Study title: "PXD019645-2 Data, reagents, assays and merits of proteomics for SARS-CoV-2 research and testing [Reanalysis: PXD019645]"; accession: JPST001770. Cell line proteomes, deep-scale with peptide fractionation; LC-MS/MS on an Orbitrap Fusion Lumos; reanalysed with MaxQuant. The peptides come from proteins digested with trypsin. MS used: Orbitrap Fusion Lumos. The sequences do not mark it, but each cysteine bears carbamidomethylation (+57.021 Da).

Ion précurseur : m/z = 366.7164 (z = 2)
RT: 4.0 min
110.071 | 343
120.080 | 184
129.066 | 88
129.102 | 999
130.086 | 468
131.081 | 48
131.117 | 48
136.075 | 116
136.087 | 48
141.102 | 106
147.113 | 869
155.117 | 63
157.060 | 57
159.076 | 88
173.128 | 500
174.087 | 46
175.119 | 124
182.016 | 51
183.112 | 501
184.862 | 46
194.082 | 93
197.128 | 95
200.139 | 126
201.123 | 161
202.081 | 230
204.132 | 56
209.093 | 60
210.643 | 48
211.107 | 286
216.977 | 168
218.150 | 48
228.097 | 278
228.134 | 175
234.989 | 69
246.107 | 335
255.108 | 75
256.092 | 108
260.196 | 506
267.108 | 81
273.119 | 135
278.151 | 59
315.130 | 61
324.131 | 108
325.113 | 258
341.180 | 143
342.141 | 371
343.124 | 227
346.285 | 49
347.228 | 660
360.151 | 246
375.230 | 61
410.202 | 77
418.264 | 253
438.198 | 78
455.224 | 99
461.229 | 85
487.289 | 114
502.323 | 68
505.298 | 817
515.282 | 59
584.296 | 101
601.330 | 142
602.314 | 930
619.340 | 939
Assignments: y1-H2O at 129.102 | y1-NH3 at 130.086 | internal SA-CO at 131.081 | y1 at 147.113 | internal SA at 159.076 | internal NS-CO at 174.087 | a2 at 200.139 | y4-NH3++ at 201.123 | internal NS at 202.081 | b2-NH3 at 211.107 | internal SAS-H2O at 228.097 | b2 at 228.134 | internal SAS at 246.107 | internal NSA-H2O at 255.108 | y2 at 260.196 | internal NSA at 273.119 | y3 at 347.228 | internal NSAS at 360.151 | y4 at 418.264 | b5-H2O at 455.224 | y5-H2O at 487.289 | y5 at 505.298 | y6-H2O at 601.330 | y6-NH3 at 602.314 | y6 at 619.340
Suggested sequence: LNSASLK
How sure: very high
Modifications: none
Formula: C31H57N9O11
Precursor error: +0.7 ppm
Backbone bonds with an ion: 6 of 6
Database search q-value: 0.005
Observed mass: 731.418 Da
Order taken from the database: none